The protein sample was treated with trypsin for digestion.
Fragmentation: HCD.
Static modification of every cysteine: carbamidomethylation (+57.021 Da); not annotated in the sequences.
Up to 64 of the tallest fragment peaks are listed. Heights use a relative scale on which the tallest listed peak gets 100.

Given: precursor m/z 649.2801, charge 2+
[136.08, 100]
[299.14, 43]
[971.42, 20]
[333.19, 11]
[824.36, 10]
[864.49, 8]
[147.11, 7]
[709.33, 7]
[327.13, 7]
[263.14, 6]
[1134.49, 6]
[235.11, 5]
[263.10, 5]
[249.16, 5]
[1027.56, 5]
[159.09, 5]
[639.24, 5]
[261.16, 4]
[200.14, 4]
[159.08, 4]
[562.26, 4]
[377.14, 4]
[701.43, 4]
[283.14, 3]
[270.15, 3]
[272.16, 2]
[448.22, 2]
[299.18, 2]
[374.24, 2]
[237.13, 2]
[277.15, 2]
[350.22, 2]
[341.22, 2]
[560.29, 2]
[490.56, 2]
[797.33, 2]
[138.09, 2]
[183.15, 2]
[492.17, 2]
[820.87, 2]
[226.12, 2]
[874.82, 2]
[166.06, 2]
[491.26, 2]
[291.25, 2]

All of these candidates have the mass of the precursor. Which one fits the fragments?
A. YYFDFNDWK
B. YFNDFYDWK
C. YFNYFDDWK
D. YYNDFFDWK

The answer is YYFDFNDWK, option A. b and y ions matched to peaks: 9 for A, 4 for B, 4 for C and 6 for D.

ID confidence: 99%
Peaks accounted for: [(136.08, "immonium Y"), (147.11, "y1"), (159.09, "immonium W"), (235.11, "internal-FD-CO"), (263.10, "internal-FD"), (299.14, "a2"), (327.13, "b2"), (333.19, "y2"), (377.14, "internal-DFN"), (448.22, "y3"), (562.26, "y4"), (709.33, "y5"), (824.36, "y6"), (971.42, "y7"), (1134.49, "y8")]